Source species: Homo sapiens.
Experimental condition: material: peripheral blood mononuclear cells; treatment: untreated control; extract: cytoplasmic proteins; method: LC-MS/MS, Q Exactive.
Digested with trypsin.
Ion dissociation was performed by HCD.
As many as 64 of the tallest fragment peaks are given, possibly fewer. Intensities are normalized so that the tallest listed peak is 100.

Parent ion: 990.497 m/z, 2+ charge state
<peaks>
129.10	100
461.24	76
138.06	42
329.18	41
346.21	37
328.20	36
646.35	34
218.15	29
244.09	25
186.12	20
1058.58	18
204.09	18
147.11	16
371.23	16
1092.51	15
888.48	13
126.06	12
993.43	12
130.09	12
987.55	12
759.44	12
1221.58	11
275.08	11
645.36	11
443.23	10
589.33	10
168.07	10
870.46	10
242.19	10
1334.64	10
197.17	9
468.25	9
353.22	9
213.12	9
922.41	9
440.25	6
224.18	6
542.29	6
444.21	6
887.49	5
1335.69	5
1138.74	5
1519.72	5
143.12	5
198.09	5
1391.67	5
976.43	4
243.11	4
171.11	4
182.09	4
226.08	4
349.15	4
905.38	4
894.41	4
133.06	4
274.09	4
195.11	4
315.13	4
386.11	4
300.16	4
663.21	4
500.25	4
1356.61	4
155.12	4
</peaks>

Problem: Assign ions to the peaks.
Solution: 147.11 y1 | 218.15 y2 | 346.21 y3 | 461.24 y4 | 589.33 y5 | 646.35 y6 | 759.44 y7 | 888.48 y8 | 987.55 y9 | 1058.58 y10 | 1335.69 y12 | 242.19 b2 | 371.23 b3 | 922.41 b7 | 993.43 b8 | 1092.51 b9 | 1334.64 b11 | 1391.67 b12 | 129.10 y1-H2O | 130.09 y1-NH3 | 328.20 y3-H2O | 329.18 y3-NH3 | 443.23 y4-H2O | 444.21 y4-NH3 | 870.46 y8-H2O | 224.18 b2-H2O | 353.22 b3-H2O | 468.25 b4-NH3 | 905.38 b7-NH3 | 976.43 b8-NH3 | 894.41 a7 | 143.12 int AV-CO | 171.11 int AV | 186.12 int GK | 226.08 int EN-H2O | 244.09 int EN | 275.08 int NC[Carbamidomethyl] | 300.16 int AVE | 315.13 int N[Deamidated]QA | 349.15 int NYA

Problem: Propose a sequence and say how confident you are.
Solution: KLENC[Carbamidomethyl]NYAVELGKN[Deamidated]QAK
Conf.: strong